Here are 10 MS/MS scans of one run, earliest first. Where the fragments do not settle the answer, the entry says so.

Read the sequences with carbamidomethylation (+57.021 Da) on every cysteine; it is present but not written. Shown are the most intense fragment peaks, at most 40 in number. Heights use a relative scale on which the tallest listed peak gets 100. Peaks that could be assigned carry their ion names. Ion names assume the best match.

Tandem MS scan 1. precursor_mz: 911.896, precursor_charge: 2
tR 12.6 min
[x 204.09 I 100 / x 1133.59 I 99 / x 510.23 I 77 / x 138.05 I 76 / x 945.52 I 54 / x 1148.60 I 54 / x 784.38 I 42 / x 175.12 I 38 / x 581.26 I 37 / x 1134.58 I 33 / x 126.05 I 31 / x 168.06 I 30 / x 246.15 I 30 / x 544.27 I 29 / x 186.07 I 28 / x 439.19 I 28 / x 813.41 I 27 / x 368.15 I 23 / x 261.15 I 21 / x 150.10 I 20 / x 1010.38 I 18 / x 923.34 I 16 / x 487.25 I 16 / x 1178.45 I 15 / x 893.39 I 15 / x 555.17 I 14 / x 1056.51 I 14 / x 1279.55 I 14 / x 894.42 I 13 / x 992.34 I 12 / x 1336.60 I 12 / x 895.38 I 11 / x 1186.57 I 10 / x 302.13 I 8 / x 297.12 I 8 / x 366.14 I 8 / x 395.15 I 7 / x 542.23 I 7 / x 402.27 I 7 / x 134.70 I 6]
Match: no confident match

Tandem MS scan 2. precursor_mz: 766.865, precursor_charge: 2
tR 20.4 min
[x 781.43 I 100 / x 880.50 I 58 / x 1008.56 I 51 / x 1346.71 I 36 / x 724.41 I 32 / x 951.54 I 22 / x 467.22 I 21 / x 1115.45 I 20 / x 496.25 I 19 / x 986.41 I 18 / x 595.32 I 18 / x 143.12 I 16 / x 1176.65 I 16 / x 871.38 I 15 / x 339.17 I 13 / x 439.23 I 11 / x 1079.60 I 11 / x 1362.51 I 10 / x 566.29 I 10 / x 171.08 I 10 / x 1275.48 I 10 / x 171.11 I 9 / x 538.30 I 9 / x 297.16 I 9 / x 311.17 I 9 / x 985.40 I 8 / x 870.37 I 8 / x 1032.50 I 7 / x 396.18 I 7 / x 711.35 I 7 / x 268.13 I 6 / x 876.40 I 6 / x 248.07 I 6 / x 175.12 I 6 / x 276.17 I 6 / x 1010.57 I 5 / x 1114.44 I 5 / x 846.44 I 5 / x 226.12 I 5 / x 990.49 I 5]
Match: none found
Several fragments fit a peptide of similar m/z: GLSCEDCDVGYTR (2+), giving 171.11 (b2), 175.12 (y1), 276.17 (y2), 439.23 (y3), 496.25 (y4), 595.32 (y5), 870.37 (y7), 985.40 (y8), 1114.44 (y9)

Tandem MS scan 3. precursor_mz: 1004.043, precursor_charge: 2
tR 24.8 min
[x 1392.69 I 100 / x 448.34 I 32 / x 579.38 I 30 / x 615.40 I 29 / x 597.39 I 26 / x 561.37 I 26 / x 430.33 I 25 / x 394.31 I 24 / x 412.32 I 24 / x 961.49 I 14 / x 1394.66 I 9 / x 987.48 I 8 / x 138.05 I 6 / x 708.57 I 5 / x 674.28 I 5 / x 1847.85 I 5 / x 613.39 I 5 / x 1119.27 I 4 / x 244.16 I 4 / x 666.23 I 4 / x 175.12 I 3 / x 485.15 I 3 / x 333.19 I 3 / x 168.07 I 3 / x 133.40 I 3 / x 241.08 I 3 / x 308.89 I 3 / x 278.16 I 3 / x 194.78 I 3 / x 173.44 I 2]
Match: unassigned

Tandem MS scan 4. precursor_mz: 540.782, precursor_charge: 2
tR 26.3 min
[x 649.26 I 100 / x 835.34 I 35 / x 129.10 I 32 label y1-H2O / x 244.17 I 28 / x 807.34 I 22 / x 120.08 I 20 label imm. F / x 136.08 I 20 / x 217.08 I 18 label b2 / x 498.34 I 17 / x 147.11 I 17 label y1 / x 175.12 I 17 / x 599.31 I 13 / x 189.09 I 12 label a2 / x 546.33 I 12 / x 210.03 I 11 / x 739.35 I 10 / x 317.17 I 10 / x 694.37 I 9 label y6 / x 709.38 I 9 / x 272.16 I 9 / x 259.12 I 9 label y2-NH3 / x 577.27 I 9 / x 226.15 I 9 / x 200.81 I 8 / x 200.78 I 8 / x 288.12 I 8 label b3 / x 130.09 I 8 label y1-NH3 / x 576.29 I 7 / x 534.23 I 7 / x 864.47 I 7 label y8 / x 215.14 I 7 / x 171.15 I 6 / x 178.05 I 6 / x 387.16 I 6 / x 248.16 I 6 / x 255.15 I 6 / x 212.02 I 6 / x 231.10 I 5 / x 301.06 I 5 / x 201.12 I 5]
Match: SEAVSAFIEK (confidence 70%)

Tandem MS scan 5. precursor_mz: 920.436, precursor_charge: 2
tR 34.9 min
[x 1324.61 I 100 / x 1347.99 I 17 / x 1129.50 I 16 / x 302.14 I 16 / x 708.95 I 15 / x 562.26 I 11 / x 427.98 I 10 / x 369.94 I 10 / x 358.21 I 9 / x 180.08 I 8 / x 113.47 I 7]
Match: no confident match

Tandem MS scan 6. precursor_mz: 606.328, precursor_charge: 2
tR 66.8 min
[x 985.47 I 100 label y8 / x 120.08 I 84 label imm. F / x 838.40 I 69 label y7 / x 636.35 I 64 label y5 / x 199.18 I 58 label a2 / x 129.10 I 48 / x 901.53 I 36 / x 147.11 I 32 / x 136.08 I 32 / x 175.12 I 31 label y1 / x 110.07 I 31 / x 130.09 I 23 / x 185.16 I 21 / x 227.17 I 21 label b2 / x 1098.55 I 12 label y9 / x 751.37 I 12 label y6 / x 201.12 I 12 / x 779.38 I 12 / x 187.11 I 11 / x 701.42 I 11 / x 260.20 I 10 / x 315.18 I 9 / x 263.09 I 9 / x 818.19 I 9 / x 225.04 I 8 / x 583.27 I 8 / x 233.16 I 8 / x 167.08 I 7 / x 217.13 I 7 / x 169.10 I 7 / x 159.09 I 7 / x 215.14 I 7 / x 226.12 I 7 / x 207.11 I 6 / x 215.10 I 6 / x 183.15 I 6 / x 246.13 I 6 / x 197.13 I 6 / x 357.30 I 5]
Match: ILFSDLNSFR (confidence 90%)

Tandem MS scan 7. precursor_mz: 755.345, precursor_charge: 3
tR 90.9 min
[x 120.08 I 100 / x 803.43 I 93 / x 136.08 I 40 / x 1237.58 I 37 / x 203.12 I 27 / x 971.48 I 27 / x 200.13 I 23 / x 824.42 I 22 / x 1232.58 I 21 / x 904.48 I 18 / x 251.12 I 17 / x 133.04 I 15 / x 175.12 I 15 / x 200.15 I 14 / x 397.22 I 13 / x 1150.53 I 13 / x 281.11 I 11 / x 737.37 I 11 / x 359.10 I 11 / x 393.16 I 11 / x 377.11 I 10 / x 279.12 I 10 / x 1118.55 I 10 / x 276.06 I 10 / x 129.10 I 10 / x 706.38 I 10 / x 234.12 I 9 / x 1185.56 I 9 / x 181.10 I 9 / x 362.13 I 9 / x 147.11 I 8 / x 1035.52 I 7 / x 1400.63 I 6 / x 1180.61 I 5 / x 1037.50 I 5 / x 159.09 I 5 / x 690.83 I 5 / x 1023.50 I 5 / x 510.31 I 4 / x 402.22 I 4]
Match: no reliable match

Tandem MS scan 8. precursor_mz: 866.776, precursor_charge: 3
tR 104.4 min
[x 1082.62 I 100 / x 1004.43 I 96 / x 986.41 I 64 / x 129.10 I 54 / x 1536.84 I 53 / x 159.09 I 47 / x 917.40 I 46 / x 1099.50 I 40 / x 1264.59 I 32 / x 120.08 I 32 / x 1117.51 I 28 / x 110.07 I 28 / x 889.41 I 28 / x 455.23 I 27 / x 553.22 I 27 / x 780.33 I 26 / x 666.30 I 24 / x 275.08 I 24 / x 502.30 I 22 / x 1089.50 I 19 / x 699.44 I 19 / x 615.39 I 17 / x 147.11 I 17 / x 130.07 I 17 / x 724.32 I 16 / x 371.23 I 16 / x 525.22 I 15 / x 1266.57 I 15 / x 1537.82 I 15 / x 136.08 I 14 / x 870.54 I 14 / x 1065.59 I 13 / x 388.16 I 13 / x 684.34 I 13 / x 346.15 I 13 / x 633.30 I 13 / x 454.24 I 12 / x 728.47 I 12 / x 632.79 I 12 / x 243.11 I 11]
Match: no reliable match

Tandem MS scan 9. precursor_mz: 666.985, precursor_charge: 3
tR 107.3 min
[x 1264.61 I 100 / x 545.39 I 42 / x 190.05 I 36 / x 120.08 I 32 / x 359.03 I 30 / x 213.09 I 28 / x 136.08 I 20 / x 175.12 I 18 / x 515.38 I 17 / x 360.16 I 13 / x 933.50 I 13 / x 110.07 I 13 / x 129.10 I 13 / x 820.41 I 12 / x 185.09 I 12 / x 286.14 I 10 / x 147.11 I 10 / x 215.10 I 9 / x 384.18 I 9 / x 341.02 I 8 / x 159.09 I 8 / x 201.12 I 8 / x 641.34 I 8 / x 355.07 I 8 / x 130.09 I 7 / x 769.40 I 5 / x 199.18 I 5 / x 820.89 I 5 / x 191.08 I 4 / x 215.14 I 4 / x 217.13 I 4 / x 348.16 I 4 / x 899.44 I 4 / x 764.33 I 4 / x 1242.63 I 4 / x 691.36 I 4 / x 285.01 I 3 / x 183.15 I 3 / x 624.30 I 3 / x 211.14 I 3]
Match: unknown

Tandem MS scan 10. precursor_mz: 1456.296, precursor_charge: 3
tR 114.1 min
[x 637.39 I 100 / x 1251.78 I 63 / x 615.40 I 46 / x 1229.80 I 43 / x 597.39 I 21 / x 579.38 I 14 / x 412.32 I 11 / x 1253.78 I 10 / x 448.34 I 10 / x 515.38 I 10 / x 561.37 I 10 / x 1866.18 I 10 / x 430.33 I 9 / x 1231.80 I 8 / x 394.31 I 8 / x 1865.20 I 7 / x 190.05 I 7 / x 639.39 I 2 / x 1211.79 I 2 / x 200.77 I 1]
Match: unknown

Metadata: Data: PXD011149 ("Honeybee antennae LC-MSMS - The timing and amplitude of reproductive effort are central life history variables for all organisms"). The biological source of the sample is Apis mellifera. The protease used was trypsin. The spectra were recorded on Q Exactive.